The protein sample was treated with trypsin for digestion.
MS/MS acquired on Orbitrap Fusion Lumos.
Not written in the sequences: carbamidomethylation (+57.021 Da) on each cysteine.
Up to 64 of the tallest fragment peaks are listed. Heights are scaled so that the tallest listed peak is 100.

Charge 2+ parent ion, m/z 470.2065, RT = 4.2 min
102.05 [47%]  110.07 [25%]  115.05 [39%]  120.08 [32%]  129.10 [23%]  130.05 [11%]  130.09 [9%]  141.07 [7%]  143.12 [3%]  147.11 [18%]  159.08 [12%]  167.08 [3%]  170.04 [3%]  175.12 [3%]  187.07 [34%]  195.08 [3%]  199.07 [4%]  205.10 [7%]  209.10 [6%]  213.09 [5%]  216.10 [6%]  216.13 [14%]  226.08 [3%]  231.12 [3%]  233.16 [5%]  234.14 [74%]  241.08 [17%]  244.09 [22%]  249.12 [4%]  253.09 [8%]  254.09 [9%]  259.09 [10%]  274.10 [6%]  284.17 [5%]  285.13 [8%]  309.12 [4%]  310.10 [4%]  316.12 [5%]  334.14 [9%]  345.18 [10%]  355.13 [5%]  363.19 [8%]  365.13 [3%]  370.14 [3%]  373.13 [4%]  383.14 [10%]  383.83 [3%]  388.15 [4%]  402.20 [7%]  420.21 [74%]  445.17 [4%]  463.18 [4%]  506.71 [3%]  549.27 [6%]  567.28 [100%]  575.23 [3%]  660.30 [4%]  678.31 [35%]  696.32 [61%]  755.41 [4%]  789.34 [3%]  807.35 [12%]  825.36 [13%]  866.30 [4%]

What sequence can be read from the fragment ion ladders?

The neutral mass calculated from the precursor m/z 470.2065 and charge 2+ is 938.398 Da.

y series, read from the C-terminus, beginning at water plus a proton (19.018):
y1 147.11: +128.09 = K
y2 234.14: +87.03 = S
y3 363.19: +129.05 = E
y4 420.21: +57.02 = G
y5 567.28: +147.07 = F
y6 696.32: +129.04 = E
y7 825.36: +129.04 = E
Remaining mass between the last y ion and MH+: 114.05 = possibly N, or G + G

b series read N-terminus first; origin at a proton (1.007):
b? 115.05: +114.04 = possibly N, or G + G
b? 244.09: +129.04 = E
b? 373.13: +129.04 = E

Putting the steps together: (114.04 Da)EEFGESK. This is not a full sequence.

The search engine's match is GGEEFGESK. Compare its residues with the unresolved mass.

- GG: calculated 114.043, observed 114.04
Calculated mass 938.398 Da; observed 938.398 Da.

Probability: 0.99
Explained peaks: imm E 102.05 | b2 115.05 | imm F 120.08 | y1-H2O 129.10 | y1-NH3 130.09 | y1 147.11 | GE-CO internal 159.08 | GE internal 187.07 | FG internal 205.10 | a3 216.10 | y2-H2O 216.13 | b3-H2O 226.08 | y2 234.14 | b3 244.09 | GES internal 274.10 | EFG internal 334.14 | y3-H2O 345.18 | b4-H2O 355.13 | y3 363.19 | b4 373.13 | y4-H2O 402.20 | y4 420.21 | GEEF internal 463.18 | y5-H2O 549.27 | y5 567.28 | y6-H2O 678.31 | y6 696.32 | y7-H2O 807.35 | y7 825.36